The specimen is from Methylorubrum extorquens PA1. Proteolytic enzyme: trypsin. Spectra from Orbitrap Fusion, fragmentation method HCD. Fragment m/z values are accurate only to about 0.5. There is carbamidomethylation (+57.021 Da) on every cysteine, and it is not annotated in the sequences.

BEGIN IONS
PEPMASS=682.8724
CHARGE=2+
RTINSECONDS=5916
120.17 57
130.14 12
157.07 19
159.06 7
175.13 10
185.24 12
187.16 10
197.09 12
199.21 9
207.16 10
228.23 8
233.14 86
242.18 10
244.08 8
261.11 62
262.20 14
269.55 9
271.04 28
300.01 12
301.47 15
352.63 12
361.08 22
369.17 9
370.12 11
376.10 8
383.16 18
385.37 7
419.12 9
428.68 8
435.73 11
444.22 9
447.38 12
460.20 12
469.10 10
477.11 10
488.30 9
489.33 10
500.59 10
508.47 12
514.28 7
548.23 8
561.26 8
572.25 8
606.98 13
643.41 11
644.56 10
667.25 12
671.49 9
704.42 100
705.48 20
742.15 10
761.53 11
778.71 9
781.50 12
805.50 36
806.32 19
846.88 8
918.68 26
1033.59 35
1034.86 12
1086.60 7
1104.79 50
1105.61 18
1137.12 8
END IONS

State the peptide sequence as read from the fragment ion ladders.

The precursor is at m/z 682.8724, its charge is 2+, and its neutral mass is 1363.730 Da.

y-ion series, C-terminus onward, starting at 19.018 (water plus a proton):
y1 175.13: +156.11 = R
y2 361.08: +185.95 = W
y3 460.20: +99.12 = V
y5 704.42: +244.22 = a gap that could be D + E, or F + P, or L/I + M, or M(+15.99) + P
y6 805.50: +101.08 = T
y7 918.68: +113.18 = L/I
y8 1033.59: +114.91 = D
y9 1104.79: +71.20 = A
Difference between MH+ and the last y ion: 259.95 = a gap that could be E + M, or F + L/I, or L/I + M(+15.99), or P + Y

For the b series, read from the N-terminus and start from a proton (1.007):
b2 261.11: +260.10 = a gap that could be E + M, or F + L/I, or L/I + M(+15.99), or P + Y
b? 447.38: +186.27 = a gap that could be W, or A + D, or E + G, or S + V

Sequence with mass gaps: <260.10>ADLT<244.22>VWR. L = Leu or Ile.

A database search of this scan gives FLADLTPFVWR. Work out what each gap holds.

FL accounts for the 260.10 gap (calc. 260.152).
PF accounts for the 244.22 gap (calc. 244.121).
Its calculated mass is 1363.729 Da, and the precursor gives 1363.730.

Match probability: 99%
Peaks accounted for:
ion	m/z
y1-H2O	157.07
imm W	159.06
y1	175.13
a2	233.14
b2	261.11
y2	361.08
a4	419.12
b4	447.38
y3	460.20
b6-H2O	643.41
y5	704.42
y5 iso1	705.48
y6	805.50
y6 iso1	806.32
y7	918.68
y8	1033.59
y9-H2O	1086.60
y9	1104.79
y9 iso1	1105.61